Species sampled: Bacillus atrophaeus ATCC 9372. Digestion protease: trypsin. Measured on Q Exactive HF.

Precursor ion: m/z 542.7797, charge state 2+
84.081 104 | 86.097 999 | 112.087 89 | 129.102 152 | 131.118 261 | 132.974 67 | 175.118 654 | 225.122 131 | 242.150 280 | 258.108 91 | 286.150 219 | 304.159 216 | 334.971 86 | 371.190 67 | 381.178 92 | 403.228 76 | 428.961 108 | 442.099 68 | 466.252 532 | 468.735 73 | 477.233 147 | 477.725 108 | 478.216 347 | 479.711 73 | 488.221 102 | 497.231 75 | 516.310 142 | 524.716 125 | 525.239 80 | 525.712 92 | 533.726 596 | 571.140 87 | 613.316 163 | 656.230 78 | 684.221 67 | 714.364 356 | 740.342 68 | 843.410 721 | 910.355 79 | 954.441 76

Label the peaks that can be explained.
175.118  y1
466.252  y4
613.316  y5
714.364  y6
843.410  y7
242.150  b2
371.190  b3
954.441  y8-NH3
477.233  y8-H2O²⁺
477.725  y8-NH3²⁺
225.122  b2-NH3
258.108  internal QE
86.097  Imm-L/I
112.087  Imm-R-NH3

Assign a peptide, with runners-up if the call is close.
IQETFPGHR
P(correct): 99%
Lower-ranked matches: nothing close

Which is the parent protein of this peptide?
inositol-phosphate phosphatase (BATR1942_05110, A0ABM5LVY5), residues 57 to 65.

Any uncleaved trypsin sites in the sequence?
No, none.